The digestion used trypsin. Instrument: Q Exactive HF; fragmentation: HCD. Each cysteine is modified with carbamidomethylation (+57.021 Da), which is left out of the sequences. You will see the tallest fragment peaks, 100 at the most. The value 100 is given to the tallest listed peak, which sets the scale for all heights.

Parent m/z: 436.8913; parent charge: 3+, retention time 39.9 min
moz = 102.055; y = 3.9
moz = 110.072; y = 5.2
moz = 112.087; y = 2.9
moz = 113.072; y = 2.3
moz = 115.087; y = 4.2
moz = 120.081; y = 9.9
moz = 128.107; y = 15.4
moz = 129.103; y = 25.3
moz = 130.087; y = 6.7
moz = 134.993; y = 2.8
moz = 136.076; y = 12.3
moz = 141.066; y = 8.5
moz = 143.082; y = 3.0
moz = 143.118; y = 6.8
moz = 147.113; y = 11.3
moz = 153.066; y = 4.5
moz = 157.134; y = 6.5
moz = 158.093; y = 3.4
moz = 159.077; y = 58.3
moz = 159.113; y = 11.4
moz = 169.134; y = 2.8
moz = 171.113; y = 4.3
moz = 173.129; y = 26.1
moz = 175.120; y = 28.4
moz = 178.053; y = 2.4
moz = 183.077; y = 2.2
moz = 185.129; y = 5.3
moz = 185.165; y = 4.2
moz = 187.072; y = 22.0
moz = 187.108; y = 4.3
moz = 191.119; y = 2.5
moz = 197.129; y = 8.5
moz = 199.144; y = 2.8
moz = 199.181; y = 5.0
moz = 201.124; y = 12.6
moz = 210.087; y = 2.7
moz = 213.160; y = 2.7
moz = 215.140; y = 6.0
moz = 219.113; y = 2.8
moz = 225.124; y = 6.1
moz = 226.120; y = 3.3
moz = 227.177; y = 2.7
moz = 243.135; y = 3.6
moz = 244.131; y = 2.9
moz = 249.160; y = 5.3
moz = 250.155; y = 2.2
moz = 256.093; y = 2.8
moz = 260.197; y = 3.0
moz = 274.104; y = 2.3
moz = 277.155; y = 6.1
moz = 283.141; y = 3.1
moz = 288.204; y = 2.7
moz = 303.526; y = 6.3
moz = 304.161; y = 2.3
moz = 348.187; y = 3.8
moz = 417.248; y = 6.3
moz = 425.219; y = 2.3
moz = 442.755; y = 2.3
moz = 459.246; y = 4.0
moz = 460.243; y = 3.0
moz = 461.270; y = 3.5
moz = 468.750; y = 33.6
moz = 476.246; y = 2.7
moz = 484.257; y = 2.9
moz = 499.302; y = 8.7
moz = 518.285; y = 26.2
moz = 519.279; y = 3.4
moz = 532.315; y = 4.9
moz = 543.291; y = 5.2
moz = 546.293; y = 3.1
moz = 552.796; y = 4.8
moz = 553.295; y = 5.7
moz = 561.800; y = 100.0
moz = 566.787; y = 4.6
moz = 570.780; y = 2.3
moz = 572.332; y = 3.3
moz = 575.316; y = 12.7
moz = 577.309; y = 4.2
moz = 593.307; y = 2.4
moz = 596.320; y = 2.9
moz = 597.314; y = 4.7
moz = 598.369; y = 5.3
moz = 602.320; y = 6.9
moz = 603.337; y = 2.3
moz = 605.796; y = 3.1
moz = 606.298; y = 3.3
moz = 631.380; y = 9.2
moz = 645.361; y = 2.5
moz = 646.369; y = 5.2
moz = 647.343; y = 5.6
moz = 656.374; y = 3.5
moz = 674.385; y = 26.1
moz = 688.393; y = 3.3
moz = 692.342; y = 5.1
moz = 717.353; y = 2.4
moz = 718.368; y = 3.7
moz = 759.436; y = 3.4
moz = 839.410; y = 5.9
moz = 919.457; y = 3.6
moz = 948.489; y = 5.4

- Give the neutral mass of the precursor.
  1307.652 Da, from (m/z − 1.00728) × 3.

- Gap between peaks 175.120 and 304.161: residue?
  Spacing 129.041 -> glutamate (E), residue mass 129.043.

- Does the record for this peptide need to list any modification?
  No, none.

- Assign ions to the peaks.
  175.120: y1 +R | 304.161: y2 +E | 417.248: y3 +I | 546.293: y4 +E | 468.750: y7²⁺ +SRF | 518.285: y8²⁺ +V | 561.800: y9²⁺ +S | 597.314: y10²⁺ +A | 187.072: b2 +DA | 274.104: b3 +S | 158.093: y1-NH3 | 552.796: y9-H2O²⁺ | 256.093: b3-H2O | 159.077: a2 | 159.113: internal-SV-CO | 187.108: internal-SV | 215.140: internal-EI-CO | 225.124: internal-EI-H2O | 243.135: internal-EI | 102.055: imm(E) | 112.087: imm(R-NH3) | 120.081: imm(F) | 553.295: y9-H2O²⁺+i

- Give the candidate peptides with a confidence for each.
  DASVSRFEIER
Confidence in the match: confident, 99%